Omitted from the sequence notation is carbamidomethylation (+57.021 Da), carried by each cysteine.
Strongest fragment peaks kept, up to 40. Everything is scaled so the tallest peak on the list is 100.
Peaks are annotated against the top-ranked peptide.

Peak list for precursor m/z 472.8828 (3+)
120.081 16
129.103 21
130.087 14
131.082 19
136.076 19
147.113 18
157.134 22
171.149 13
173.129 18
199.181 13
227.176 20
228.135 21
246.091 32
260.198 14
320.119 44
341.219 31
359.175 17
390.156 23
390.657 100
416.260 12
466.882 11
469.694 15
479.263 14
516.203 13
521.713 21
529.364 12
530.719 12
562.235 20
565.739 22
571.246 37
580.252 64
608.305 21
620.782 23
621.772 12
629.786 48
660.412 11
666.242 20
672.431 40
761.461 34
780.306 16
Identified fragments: 147.11 y1 +K, 479.26 y4 +ANF, 608.31 y5 +E, 530.72 y9++, 580.25 y10++ +V, 629.79 y11++ +V, 129.10 y1-H2O, 130.09 y1-NH3, 521.71 y9-H2O++, 571.25 y10-H2O++, 620.78 y11-H2O++, 131.08 a2, 466.88 precursor-H2O+++, 120.08 immonium F
Interpretation: GTVVEDAVEANFK + a calcium ion in place of two protons (+37.947 Da) (site open) (confidence 90%)

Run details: In terms of species, the sample is from Moorella thermoacetica ATCC 39073. Recorded for this sample: strain: ATCC 39073. Proteins were proteolysed with trypsin. These are HCD spectra acquired on Orbitrap Fusion Lumos.